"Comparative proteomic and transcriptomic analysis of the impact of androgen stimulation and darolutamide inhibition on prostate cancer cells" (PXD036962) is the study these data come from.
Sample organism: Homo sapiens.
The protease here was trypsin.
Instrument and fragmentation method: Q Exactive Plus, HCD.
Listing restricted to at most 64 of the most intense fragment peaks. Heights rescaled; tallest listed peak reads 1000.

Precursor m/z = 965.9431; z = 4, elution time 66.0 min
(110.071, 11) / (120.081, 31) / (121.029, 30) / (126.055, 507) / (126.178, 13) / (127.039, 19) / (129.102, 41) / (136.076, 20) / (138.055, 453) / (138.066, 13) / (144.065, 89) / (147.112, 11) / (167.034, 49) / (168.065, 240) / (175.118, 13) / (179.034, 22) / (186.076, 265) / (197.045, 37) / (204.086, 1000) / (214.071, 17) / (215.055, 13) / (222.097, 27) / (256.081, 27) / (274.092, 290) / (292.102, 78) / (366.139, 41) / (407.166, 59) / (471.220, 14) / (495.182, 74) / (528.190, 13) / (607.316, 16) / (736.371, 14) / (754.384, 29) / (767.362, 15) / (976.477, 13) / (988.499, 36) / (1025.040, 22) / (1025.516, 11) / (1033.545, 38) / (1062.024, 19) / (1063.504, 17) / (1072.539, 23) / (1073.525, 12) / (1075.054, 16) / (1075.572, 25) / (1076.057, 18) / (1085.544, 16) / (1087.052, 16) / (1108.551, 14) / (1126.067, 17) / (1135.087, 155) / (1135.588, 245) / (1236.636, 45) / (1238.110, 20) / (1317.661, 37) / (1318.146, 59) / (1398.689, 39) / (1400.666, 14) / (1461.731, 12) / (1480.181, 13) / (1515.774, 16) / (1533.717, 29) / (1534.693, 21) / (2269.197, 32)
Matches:
1) VPVSHSFPHPLYN[Glycan:HexNAc5Hex3NeuAc1]MSLLK at M+2	0.90
PTMs: an N-glycan of composition HexNAc5Hex3NeuAc1 on N13; Calculated monoisotopic mass: 3857.7327 Da; Explained intensity: 67%; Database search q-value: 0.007; Protein match: Kallikrein-2 (KLK2, P20151); Protein positions: 90-107; Organism: Homo sapiens; Neutral mass: 3859.743 Da (M+2 peak); Stretches of unproven order: V1-S6, P8-H9, L11-L17
Peak identities:
(110.071, 11) [immonium H] / (120.081, 31) [immonium F] / (121.029, 30) [?] / (126.055, 507) [?] / (126.178, 13) [?] / (127.039, 19) [?] / (129.102, 41) [y1-H2O] / (136.076, 20) [immonium Y] / (138.055, 453) [HexNAc fragment oxonium] / (138.066, 13) [?] / (144.065, 89) [HexNAc fragment oxonium] / (147.112, 11) [y1] / (167.034, 49) [?] / (168.065, 240) [HexNAc-2H2O oxonium] / (175.118, 13) [?] / (179.034, 22) [?] / (186.076, 265) [HexNAc-H2O oxonium] / (197.045, 37) [?] / (204.086, 1000) [HexNAc oxonium] / (214.071, 17) [?] / (215.055, 13) [?] / (222.097, 27) [?] / (256.081, 27) [?] / (274.092, 290) [NeuAc-H2O oxonium] / (292.102, 78) [NeuAc oxonium] / (366.139, 41) [HexHexNAc oxonium] / (407.166, 59) [?] / (471.220, 14) [?] / (495.182, 74) [?] / (528.190, 13) [Hex2HexNAc oxonium] / (607.316, 16) [b6] / (736.371, 14) [b7-H2O] / (754.384, 29) [b7] / (767.362, 15) [?] / (976.477, 13) [?] / (988.499, 36) [b9] / (1025.040, 22) [?] / (1025.516, 11) [?] / (1033.545, 38) [Y0^2] / (1062.024, 19) [?] / (1063.504, 17) [?] / (1072.539, 23) [?] / (1073.525, 12) [?] / (1075.054, 16) [?] / (1075.572, 25) [?] / (1076.057, 18) [?] / (1085.544, 16) [b10] / (1087.052, 16) [?] / (1108.551, 14) [?] / (1126.067, 17) [?] / (1135.087, 155) [Y1^2] / (1135.588, 245) [Y1^2 iso1] / (1236.636, 45) [?] / (1238.110, 20) [?] / (1317.661, 37) [?] / (1318.146, 59) [?] / (1398.689, 39) [?] / (1400.666, 14) [?] / (1461.731, 12) [?] / (1480.181, 13) [?] / (1515.774, 16) [?] / (1533.717, 29) [?] / (1534.693, 21) [?] / (2269.197, 32) [?]